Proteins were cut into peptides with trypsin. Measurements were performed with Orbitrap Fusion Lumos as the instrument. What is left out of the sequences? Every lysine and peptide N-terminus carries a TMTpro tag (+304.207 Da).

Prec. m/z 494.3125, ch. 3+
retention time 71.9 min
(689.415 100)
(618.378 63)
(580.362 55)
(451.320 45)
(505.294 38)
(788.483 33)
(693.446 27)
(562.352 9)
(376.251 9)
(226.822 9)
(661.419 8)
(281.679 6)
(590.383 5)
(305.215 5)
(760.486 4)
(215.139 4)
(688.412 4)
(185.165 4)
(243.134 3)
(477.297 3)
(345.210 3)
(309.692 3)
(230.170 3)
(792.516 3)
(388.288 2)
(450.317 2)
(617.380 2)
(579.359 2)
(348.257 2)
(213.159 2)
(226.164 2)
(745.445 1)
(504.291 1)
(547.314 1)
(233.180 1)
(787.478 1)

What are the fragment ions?
451.320: y(1) | 226.164: y(1)++ | 580.362: y(2) | 693.446: y(3) | 792.516: y(4) | 376.251: b(1) | 505.294: b(2) | 618.378: b(3) | 689.415: b(4) | 788.483: b(5) | 562.352: y(2)-H2O | 281.679: y(2)-H2O++ | 348.257: a(1) | 477.297: a(2) | 590.383: a(3) | 661.419: a(4) | 760.486: a(5) | 185.165: int VL-CO | 213.159: int VL | 215.139: int EL-CO | 243.134: int EL | 305.215: intact tag

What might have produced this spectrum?
AELAVLEK [99%]

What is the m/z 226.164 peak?
Ion: y(1)++. m/z: 226.164. Corresponds to the last residue (K), charge 2+.

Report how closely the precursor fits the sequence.
Theoretical m/z = 494.3125, thus error = -0.1 ppm.

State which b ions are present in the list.
b1, b2, b3, b4 and b5.

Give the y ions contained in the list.
y1, y2, y3 and y4.